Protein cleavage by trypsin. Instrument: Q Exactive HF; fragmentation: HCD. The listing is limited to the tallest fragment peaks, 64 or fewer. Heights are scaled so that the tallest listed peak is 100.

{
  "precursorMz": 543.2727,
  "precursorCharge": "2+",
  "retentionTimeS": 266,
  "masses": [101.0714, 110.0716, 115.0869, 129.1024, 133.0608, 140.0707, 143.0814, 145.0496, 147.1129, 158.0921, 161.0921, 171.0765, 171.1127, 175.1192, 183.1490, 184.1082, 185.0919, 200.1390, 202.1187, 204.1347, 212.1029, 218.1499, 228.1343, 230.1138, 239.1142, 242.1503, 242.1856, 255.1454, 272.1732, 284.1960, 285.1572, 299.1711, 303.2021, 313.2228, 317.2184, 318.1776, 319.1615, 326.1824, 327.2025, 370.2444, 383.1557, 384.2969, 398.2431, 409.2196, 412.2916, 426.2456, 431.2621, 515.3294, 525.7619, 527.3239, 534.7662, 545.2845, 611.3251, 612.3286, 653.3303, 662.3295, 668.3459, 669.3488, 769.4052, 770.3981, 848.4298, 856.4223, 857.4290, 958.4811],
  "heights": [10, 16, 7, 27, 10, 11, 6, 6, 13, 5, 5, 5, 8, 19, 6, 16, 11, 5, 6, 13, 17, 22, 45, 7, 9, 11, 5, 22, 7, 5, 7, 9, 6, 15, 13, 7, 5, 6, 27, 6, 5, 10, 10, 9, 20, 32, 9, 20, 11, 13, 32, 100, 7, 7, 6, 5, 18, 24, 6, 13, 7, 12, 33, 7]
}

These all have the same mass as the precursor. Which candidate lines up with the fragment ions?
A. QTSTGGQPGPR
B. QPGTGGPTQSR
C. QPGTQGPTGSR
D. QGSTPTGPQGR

Candidate A, QTSTGGQPGPR. Matched b and y ions by option: 8 for A, 1 for B, 1 for C and 1 for D.

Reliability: 0.99
Fragment matches:
175.1192: y1
272.1732: y2
426.2456: y4
611.3251: y6
668.3459: y7
769.4052: y8
856.4223: y9
230.1138: b2
158.0921: y1-NH3
255.1454: y2-NH3
409.2196: y4-NH3
212.1029: b2-H2O
101.0714: a1
202.1187: a2